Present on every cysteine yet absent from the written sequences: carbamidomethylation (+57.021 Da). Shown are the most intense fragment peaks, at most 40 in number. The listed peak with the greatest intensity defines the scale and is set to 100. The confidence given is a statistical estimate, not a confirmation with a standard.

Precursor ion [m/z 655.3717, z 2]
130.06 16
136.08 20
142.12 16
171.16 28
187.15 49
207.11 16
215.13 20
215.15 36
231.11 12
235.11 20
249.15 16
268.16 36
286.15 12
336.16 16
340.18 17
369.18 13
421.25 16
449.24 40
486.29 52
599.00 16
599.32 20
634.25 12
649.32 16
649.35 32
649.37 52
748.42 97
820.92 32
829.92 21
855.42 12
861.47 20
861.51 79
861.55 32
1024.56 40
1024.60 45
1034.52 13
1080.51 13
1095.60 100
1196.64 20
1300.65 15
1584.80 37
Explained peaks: 486.29: y4, 649.35: y5, 748.42: y6, 861.51: y7, 1024.56: y8, 1095.60: y9, 1196.64: y10, 449.24: b4, 268.16: b3-H2O, 187.15: a2, 421.25: a4, 136.08: imm(Y)
Rank 1: LTAYIVYPLEK
P(correct): 0.99
Not ruled out: none
Mods: none | Calculated mass: 1308.7329 Da | Error: -3.1 ppm | Matched intensity: 49% | Bonds covered: 7 of 10 | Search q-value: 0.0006 | Species: Opisthorchis viverrini | Neutral mass: 1308.729 Da | Residues the ladder does not order: P8-K11

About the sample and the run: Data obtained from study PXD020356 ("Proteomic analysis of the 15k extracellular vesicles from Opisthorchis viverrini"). Material from Opisthorchis viverrini was analysed. The sample: material: extracellular vesicles pelleting at 15,000 g (microvesicles); extract: EV cargo (luminal) proteins. Digestion of the proteins employed trypsin. Instrument = TripleTOF 6600.